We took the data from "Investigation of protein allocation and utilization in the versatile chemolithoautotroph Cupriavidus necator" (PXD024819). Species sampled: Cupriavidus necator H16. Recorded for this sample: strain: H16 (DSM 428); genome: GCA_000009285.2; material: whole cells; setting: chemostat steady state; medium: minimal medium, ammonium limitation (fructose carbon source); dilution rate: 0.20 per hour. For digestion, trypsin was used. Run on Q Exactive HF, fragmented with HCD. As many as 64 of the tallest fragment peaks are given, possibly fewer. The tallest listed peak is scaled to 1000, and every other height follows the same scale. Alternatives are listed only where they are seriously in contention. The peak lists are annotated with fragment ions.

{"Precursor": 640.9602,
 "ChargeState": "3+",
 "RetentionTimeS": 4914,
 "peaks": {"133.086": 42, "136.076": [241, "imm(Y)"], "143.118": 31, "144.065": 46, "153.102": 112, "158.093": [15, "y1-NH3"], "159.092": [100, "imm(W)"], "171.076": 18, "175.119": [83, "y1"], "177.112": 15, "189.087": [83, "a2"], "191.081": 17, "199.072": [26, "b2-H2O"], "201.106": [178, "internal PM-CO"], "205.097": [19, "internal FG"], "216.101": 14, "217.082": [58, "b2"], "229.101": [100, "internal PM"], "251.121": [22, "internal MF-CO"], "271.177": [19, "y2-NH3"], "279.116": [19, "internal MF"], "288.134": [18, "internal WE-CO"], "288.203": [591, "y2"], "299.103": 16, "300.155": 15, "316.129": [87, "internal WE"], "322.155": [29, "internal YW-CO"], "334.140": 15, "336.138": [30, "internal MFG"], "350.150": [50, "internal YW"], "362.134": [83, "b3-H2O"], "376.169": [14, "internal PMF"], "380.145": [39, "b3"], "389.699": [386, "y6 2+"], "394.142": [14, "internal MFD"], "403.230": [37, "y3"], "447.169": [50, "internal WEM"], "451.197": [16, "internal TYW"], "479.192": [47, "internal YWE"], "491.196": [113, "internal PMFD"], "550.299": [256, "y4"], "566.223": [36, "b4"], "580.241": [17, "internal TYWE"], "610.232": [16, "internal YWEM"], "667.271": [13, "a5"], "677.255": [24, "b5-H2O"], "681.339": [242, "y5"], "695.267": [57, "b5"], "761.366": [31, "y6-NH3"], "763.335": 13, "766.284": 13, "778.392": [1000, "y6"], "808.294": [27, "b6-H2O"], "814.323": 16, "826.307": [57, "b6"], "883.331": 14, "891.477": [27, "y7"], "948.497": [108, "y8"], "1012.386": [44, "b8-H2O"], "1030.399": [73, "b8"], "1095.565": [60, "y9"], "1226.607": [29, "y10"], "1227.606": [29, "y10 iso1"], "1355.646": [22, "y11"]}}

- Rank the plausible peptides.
  N[+0.9840]TYWEMFGLPMFDLR
Confidence: 0.99
Runners-up: n/a